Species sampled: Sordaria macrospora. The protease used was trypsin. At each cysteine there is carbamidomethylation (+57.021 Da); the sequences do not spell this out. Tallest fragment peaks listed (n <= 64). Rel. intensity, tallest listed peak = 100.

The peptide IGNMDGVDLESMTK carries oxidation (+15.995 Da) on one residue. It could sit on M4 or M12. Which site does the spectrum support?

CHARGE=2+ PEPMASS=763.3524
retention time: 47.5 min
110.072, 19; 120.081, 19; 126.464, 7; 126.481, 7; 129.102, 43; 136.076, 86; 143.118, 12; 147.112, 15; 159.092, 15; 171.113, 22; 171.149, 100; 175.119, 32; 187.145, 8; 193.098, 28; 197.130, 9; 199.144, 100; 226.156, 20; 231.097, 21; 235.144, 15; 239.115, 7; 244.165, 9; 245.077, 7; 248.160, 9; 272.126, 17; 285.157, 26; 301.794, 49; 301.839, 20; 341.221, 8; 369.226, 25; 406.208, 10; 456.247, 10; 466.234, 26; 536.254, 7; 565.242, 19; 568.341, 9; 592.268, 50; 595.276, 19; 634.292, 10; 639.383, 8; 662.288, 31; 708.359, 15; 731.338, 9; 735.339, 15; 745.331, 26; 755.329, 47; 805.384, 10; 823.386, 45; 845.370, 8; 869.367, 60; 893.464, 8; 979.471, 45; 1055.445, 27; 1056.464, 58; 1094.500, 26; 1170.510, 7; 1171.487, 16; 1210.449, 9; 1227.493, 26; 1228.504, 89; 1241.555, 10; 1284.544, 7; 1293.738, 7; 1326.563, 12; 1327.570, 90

The evidence from y4 at 466.234, y7 at 823.386 and y9 at 979.471 fits M4 and not M12. The site is M4, that is, IGNM[Oxidation]DGVDLESMTK.

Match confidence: 0.90
Fragment assignments: 147.112: y1; 248.160: y2; 466.234: y4; 595.276: y5; 708.359: y6; 823.386: y7; 979.471: y9; 1094.500: y10; 1241.555: y11; 171.113: b2; 285.157: b3; 129.102: y1-H2O; 805.384: y7-H2O; 143.118: a2